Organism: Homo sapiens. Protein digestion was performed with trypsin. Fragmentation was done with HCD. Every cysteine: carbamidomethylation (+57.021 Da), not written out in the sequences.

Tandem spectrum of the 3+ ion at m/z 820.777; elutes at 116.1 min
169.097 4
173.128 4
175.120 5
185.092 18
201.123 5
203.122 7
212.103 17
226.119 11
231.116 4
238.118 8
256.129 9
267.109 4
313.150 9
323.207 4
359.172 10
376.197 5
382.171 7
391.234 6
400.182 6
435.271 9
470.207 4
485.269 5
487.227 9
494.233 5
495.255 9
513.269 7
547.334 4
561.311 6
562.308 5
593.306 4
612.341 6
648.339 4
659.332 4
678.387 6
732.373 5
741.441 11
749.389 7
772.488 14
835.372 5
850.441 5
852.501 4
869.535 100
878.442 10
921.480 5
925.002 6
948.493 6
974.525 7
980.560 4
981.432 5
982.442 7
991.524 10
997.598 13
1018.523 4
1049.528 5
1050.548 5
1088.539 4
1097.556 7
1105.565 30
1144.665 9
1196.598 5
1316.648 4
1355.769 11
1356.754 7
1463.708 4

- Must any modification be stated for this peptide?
  No.

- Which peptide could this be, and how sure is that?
  #1 SPAGSIVHELNPNFQPPKRPFK - 99%

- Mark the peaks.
  869.535 is y7; 1105.565 is b11; 185.092 is b2; 212.103 is int(NP); 772.488 is y6; 997.598 is y8; 226.119 is int(QP); 1355.769 is y11; 878.442 is b9; 359.172 is int(PNF); 991.524 is b10; 435.271 is y7^2+; 495.255 is b6-18; 1144.665 is y9; 313.150 is b4; 256.129 is b3; 487.227 is int(PNFQ); 238.118 is b3-18; 974.525 is y16^2+; 382.171 is b5-18; 749.389 is b8; 513.269 is b6; 948.493 is b18-18^2+; 391.234 is y3; 678.387 is y11^2+; 400.182 is b5; 925.002 is y15^2+; 612.341 is b7; 732.373 is b14^2+; 485.269 is a6; 494.233 is int(HELN); 850.441 is a9; 201.123 is int(SI); 173.128 is int(SI-28); 852.501 is y7-17; 547.334 is y4; 169.097 is int(PA); 323.207 is int(PPK); 980.560 is y8-17; 1088.539 is b11-17; 1463.708 is b14; 267.109 is int(HE); 1316.648 is b13; 593.306 is b12-17^2+